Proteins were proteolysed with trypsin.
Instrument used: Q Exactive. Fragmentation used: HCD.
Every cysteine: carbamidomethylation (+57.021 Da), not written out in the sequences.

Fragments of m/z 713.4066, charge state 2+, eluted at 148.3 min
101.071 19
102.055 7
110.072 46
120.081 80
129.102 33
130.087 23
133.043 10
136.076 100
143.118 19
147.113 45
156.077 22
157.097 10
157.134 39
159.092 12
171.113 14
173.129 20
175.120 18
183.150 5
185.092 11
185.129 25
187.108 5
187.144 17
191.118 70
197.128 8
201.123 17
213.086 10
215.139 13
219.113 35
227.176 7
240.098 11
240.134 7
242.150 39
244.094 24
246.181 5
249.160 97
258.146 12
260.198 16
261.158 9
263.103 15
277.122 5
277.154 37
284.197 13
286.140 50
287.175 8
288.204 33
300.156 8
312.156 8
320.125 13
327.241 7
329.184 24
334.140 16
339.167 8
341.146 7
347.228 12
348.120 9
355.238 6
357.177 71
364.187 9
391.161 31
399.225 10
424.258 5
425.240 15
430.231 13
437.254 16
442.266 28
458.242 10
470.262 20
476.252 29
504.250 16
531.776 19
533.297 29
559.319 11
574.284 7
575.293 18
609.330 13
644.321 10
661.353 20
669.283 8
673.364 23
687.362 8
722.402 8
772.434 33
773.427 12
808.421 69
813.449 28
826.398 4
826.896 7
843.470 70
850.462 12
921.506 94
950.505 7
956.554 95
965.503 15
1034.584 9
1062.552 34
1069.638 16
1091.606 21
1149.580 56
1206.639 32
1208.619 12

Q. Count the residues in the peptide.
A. Length: 14 residues.

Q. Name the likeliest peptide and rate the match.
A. LGDAILAVNGVDLR, high, 99%

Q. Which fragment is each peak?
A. y1 175.120 | y2 288.204 | y5 559.319 | y6 673.364 | y7 772.434 | y8 843.470 | y9 956.554 | y10 1069.638 | b2 171.113 | b3 286.140 | b4 357.177 | b5 470.262 | b4-H2O 339.167 | b9-NH3 850.462 | a2 143.118 | a3 258.146 | a4 329.184 | a5 442.266 | internal-GDA 244.094 | internal-LAV 284.197 | internal-DAI 300.156